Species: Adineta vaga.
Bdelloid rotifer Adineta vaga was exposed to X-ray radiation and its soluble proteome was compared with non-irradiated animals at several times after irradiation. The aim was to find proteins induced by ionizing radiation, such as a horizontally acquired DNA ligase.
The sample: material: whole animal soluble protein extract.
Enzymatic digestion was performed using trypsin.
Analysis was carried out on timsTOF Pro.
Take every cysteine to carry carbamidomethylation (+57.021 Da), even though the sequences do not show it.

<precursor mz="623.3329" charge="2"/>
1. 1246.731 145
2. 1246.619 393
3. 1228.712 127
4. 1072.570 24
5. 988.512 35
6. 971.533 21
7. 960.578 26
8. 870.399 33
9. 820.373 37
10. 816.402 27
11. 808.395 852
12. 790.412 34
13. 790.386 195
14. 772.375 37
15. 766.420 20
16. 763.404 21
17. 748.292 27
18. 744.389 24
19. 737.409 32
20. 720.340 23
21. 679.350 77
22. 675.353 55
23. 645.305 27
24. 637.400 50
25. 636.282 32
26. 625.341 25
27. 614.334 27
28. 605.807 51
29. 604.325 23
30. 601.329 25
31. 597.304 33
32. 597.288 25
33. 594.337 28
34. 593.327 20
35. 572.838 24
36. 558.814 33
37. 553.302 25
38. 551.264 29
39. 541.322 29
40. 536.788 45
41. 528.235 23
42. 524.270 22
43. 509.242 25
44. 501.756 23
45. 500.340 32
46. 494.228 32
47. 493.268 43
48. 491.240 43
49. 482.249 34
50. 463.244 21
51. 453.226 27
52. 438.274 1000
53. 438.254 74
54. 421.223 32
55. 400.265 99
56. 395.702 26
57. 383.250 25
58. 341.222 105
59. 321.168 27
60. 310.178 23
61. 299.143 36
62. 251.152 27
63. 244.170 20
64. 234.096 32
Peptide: EKGGHLADPPPK
Confidence in the match: almost certain, 99%
Elemental formula: C55H88N16O17
Calculated monoisotopic mass: 1244.6513 Da
Mass error: -0.1 ppm
Backbone bonds with an ion: 7 of 11
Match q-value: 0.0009
Measured neutral mass: 1244.651 Da
What each peak is:
1. 1246.731 145 "n/a"
2. 1246.619 393 "n/a"
3. 1228.712 127 "n/a"
4. 1072.570 24 "n/a"
5. 988.512 35 "y10"
6. 971.533 21 "n/a"
7. 960.578 26 "n/a"
8. 870.399 33 "n/a"
9. 820.373 37 "n/a"
10. 816.402 27 "n/a"
11. 808.395 852 "b8"
12. 790.412 34 "n/a"
13. 790.386 195 "b8-H2O"
14. 772.375 37 "n/a"
15. 766.420 20 "n/a"
16. 763.404 21 "n/a"
17. 748.292 27 "n/a"
18. 744.389 24 "n/a"
19. 737.409 32 "y7"
20. 720.340 23 "n/a"
21. 679.350 77 "n/a"
22. 675.353 55 "b7-H2O"
23. 645.305 27 "n/a"
24. 637.400 50 "n/a"
25. 636.282 32 "n/a"
26. 625.341 25 "n/a"
27. 614.334 27 "prec-H2O++"
28. 605.807 51 "n/a"
29. 604.325 23 "b6-H2O"
30. 601.329 25 "n/a"
31. 597.304 33 "n/a"
32. 597.288 25 "n/a"
33. 594.337 28 "n/a"
34. 593.327 20 "n/a"
35. 572.838 24 "n/a"
36. 558.814 33 "y11++"
37. 553.302 25 "y5"
38. 551.264 29 "n/a"
39. 541.322 29 "n/a"
40. 536.788 45 "n/a"
41. 528.235 23 "n/a"
42. 524.270 22 "n/a"
43. 509.242 25 "b5"
44. 501.756 23 "b10++"
45. 500.340 32 "n/a"
46. 494.228 32 "n/a"
47. 493.268 43 "n/a"
48. 491.240 43 "b5-H2O"
49. 482.249 34 "n/a"
50. 463.244 21 "n/a"
51. 453.226 27 "b9++"
52. 438.274 1000 "y4"
53. 438.254 74 "n/a"
54. 421.223 32 "n/a"
55. 400.265 99 "n/a"
56. 395.702 26 "b8-H2O++"
57. 383.250 25 "n/a"
58. 341.222 105 "y3"
59. 321.168 27 "n/a"
60. 310.178 23 "n/a"
61. 299.143 36 "n/a"
62. 251.152 27 "HL internal"
63. 244.170 20 "y2"
64. 234.096 32 "n/a"